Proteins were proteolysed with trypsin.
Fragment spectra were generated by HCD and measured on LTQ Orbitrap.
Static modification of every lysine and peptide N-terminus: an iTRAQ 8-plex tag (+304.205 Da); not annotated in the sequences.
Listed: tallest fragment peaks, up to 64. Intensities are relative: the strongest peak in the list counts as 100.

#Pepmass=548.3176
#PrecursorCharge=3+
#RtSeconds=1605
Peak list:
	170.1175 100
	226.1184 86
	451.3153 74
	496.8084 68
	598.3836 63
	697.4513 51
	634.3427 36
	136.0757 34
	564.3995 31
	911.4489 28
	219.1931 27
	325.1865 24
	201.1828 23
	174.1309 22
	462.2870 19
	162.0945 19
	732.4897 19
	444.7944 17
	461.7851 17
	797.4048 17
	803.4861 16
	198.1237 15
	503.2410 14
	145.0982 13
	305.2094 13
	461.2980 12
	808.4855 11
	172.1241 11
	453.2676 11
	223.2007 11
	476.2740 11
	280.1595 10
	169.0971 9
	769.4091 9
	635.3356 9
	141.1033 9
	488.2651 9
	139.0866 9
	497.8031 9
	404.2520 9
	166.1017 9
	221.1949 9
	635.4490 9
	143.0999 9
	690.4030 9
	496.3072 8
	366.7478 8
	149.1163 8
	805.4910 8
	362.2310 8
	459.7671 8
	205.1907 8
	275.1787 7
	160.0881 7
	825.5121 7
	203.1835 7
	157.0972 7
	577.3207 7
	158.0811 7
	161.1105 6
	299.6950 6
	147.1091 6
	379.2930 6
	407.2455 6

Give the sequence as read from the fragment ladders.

The precursor appears at m/z 548.3176 with charge 3+; its neutral mass is 1641.931 Da.

y series (read from the C-terminus; start 19.018, water plus a proton):
y1 451.3153: +432.2975 = K(+304.21)
y2 564.3995: +113.0842 = L/I
y4 732.4897: +168.0902 = perhaps A + P (order unknown)
Taking the last y ion from MH+ leaves 910.45 = a stretch that the mass alone does not identify

In the b series, reading runs from the N-terminus and begins at a proton (1.007):
b1 362.2310: +361.2237 = G with the terminal +304.21
b2 476.2740: +114.0430 = N
b3 577.3207: +101.0467 = T
b4 634.3427: +57.0220 = G
b5 797.4048: +163.0621 = Y
b6 911.4489: +114.0441 = N

What the steps support is GNTGYN<gap 168.0902>LK; they leave the rest open. Mass does not tell L from I, so L stands for either.

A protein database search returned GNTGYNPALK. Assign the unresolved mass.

The gap of 168.0902 is PA, calculated 168.090.
Its calculated mass is 1641.930 Da, and the precursor gives 1641.931.

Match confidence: high, 99%
Assignments: y1 at 451.32; y2 at 564.40; y4 at 732.49; y4^2 at 366.75; b1 at 362.23; b2 at 476.27; b3 at 577.32; b4 at 634.34; b5 at 797.40; b6 at 911.45; a5 at 769.41; Y immonium at 136.08; whole tag at 305.21